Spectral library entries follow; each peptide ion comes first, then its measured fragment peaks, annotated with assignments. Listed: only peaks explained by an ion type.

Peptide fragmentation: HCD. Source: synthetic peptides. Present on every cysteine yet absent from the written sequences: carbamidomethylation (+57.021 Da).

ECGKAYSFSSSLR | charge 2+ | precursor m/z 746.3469
102.055 (5) a1
120.081 (11) imm(F)
133.043 (9) imm(C(cam))
136.075 (5) imm(Y)
158.092 (5) y1-NH3
175.119 (26) y1
186.123 (51) int(GK)
207.113 (6) int(AY-CO)
218.059 (7) int(CG)
235.108 (5) int(AY)
257.161 (5) int(GKA)
262.083 (6) a2
271.176 (4) y2-NH3
272.070 (14) b2-H2O
290.080 (13) b2
304.129 (5) int(AYS-H2O)
322.140 (6) int(AYS)
329.089 (6) b3-H2O
346.155 (9) int(CGK)
358.207 (4) y3-NH3
375.234 (4) y3
417.191 (5) int(CGKA)
457.184 (4) b4-H2O
462.264 (9) y4
528.222 (23) b5-H2O
546.233 (9) b5
549.298 (17) y5
573.296 (5) y10^2
696.366 (23) y6
737.343 (9) p-H2O^2
765.387 (5) y7-H2O
783.398 (64) y7
946.460 (90) y8
999.490 (8) y9-H2O
1000.480 (4) y9-NH3
1017.497 (100) y9
1145.599 (8) y10
1202.616 (26) y11
ID confidence: 0.99

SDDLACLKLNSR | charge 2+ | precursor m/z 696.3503
133.043 (5) imm(C(cam))
175.071 (8) a2
175.119 (10) y1
201.123 (14) int(DL-CO)
203.066 (26) b2
229.118 (13) int(DL)
232.075 (8) int(AC)
242.186 (5) int(LK)
262.150 (7) y2
300.083 (5) b3-H2O
300.155 (4) int(DLA)
318.093 (100) b3
344.146 (4) int(DDL)
345.158 (7) int(LAC)
359.167 (4) y3-NH3
376.193 (15) y3
403.180 (10) a4
431.177 (10) b4
445.747 (13) y7^2
472.255 (3) y4-NH3
474.217 (4) a5
481.265 (14) y8^2
484.202 (4) b5-H2O
489.277 (31) y4
502.214 (7) b5
537.809 (6) y9^2
595.321 (5) y10^2
600.348 (5) y5-NH3
617.372 (40) y5
662.239 (3) b6
713.427 (3) y6-NH3
730.456 (33) y6
873.466 (6) y7-NH3
890.487 (53) y7
944.495 (5) y8-NH3
961.523 (53) y8
1074.606 (5) y9
1189.632 (4) y10
ID confidence: 0.99

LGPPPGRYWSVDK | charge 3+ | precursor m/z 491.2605
127.087 (50) int(GP-CO)
129.102 (23) y1-H2O
130.086 (24) y1-NH3
136.076 (4) imm(Y)
143.118 (13) a2
147.113 (30) y1
155.081 (39) int(GP)
167.118 (7) int(PP-CO)
171.113 (18) b2
195.113 (7) int(PP)
244.129 (6) y2-H2O
245.111 (4) y2-NH3
252.135 (4) int(GPP)
262.139 (43) y2
311.181 (4) int(PGR)
361.208 (6) y3
402.208 (20) y10^3
408.235 (3) int(PPGR)
434.559 (8) y11^3
448.240 (9) y4
545.275 (7) y9-H2O^2
545.771 (7) y9-NH3^2
554.282 (100) y9^2
593.802 (10) y10-H2O^2
594.298 (11) y10-NH3^2
602.808 (98) y10^2
651.335 (8) y11^2
660.325 (3) int(PGRYW)
679.845 (10) y12^2
747.354 (6) int(PGRYWS)
757.377 (3) int(PPGRYW)
1010.506 (6) y8
1089.547 (5) y9-H2O
1090.543 (6) y9-H2O 13C
1107.557 (52) y9
1186.598 (4) y10-H2O
1187.599 (5) y10-H2O 13C
1204.609 (33) y10
ID confidence: 0.99

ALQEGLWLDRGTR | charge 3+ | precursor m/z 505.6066
157.133 (45) a2
159.092 (5) imm(W)
175.119 (5) y1
185.128 (13) b2
230.113 (2) int(QE-CO)
240.098 (1) int(QE-H2O)
242.150 (3) int(LQ)
245.148 (10) y4^2
258.108 (4) int(QE)
302.661 (3) y5^2
313.186 (3) b3
315.130 (1) int(QEG)
333.187 (3) y3
359.203 (8) y6^2
415.196 (1) int(WLD)
443.729 (2) y7-NH3^2
452.243 (24) y7^2
472.263 (2) y4-NH3
489.289 (8) y4
508.785 (5) y8^2
537.295 (52) y9^2
587.289 (5) y5-NH3
592.810 (7) y10-H2O^2
601.817 (63) y10^2
656.841 (15) y11-H2O^2
657.334 (53) y11-NH3^2
665.846 (100) y11^2
700.372 (5) y6-NH3
722.387 (3) y12^2
886.453 (4) y7-NH3
1056.548 (1) y9-NH3
ID confidence: 0.99